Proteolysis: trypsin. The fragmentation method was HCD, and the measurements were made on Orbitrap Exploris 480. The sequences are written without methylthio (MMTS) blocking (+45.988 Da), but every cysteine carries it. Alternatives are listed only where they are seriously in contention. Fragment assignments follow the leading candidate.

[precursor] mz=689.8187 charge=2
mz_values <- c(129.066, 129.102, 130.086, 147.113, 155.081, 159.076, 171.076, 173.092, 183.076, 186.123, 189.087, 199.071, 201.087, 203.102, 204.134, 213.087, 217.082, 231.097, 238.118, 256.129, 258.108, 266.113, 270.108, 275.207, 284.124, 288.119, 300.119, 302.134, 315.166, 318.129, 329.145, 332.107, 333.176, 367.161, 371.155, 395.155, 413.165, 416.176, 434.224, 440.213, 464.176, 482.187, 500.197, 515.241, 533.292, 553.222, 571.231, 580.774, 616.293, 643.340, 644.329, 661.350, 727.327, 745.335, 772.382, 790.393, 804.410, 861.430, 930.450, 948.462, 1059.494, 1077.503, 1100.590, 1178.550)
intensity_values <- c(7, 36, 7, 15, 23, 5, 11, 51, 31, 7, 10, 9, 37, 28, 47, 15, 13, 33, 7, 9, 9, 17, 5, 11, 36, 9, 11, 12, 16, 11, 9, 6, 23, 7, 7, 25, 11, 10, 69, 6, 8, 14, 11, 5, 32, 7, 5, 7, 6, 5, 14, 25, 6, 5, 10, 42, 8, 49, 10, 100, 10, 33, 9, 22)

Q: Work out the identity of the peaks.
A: 129.10 (y(1)-H2O) | 130.09 (y(1)-NH3) | 147.11 (y(1)) | 159.08 (int SA) | 173.09 (a(2)) | 183.08 (b(2)-H2O) | 186.12 (y(2)-H2O) | 189.09 (int ES-CO) | 199.07 (int ES-H2O) | 201.09 (b(2)) | 203.10 (int TE-CO) | 204.13 (y(2)) | 213.09 (int TE-H2O) | 217.08 (int ES) | 231.10 (int TE) | 258.11 (int EQ) | 270.11 (int ESA-H2O) | 284.12 (b(3)-H2O) | 288.12 (int ESA) | 300.12 (int TES-H2O) | 302.13 (b(3)) | 315.17 (y(3)-H2O) | 318.13 (int TES) | 329.15 (int AEQ) | 333.18 (y(3)) | 413.17 (b(4)-H2O) | 416.18 (int SAEQ) | 434.22 (y(4)) | 500.20 (b(5)-H2O) | 533.29 (y(5)) | 571.23 (b(6)-H2O) | 580.77 (y(11)-H2O++) | 616.29 (y(12)-H2O++) | 643.34 (y(6)-H2O) | 644.33 (y(6)-NH3) | 661.35 (y(6)) | 772.38 (y(7)-H2O) | 790.39 (y(7)) | 861.43 (y(8)) | 930.45 (y(9)-H2O) | 948.46 (y(9)) | 1059.49 (y(10)-H2O) | 1077.50 (y(10)) | 1178.55 (y(11))

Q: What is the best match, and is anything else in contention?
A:
* EATESAEQVTEGK [confident]

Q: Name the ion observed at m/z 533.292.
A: m/z 533.292 is assigned as y(5), that is, the last 5 residues (VTEGK), charge 1+.